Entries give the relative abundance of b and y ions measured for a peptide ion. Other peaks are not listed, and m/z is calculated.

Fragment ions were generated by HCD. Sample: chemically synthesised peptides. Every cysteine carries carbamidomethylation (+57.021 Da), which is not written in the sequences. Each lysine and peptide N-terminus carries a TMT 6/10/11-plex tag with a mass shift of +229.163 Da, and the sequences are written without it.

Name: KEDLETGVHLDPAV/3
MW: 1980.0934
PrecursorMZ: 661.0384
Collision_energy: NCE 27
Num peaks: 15
189.12 36 y2+
286.18 803 y3+
358.74 18 b2++
401.20 161 y4+
416.25 196 b3++
514.29 18 y5+
537.32 36 b5++
616.35 143 b7++
651.35 36 y6+
665.88 410 b8++
734.41 375 b9++
790.96 161 b10++
831.50 18 b3+
848.47 999 b11++
1330.76 36 b8+

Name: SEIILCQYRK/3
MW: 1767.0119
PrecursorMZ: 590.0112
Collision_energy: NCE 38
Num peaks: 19
317.20 184 b1+
348.22 53 y3++
376.28 868 y1+
412.25 53 y4++
446.24 526 b2+
492.27 79 y5++
548.81 105 y6++
559.33 946 b3+
605.35 210 y7++
661.89 263 y8++
672.41 999 b4+
696.88 105 b9++
726.42 210 y9++
785.50 421 b5+
823.50 53 y4+
945.53 79 b6+
983.53 105 y5+
1096.61 131 y6+
1209.70 53 y7+

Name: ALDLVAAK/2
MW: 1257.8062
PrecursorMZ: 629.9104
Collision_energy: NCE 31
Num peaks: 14
301.21 340 b1+
376.28 320 y1+
414.29 260 b2+
447.31 230 y2+
518.35 539 y3+
529.32 999 b3+
617.42 390 y4+
642.40 400 b4+
730.50 779 y5+
741.47 390 b5+
812.51 220 b6+
845.53 270 y6+
883.55 280 b7+
958.61 270 y7+

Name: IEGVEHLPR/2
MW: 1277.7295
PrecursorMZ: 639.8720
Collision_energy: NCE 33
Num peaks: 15
175.12 999 y1+
272.17 340 y2+
343.25 330 b1+
385.26 50 y3+
447.75 500 b6++
472.30 260 b2+
504.29 180 b7++
522.31 579 y4+
628.39 170 b4+
651.36 70 y5+
757.43 749 b5+
807.45 320 y7+
894.49 400 b6+
936.49 390 y8+
1007.57 330 b7+

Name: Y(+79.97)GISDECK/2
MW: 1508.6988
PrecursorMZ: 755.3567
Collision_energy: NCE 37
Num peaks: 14
376.28 500 y1+
473.20 480 b1+
530.22 340 b2+
536.31 559 y2+
643.31 380 b3+
665.35 999 y3+
730.34 120 b4+
780.38 230 y4+
845.36 999 b5+
867.41 539 y5+
974.41 300 b6+
980.49 120 y6+
1037.51 410 y7+
1134.44 140 b7+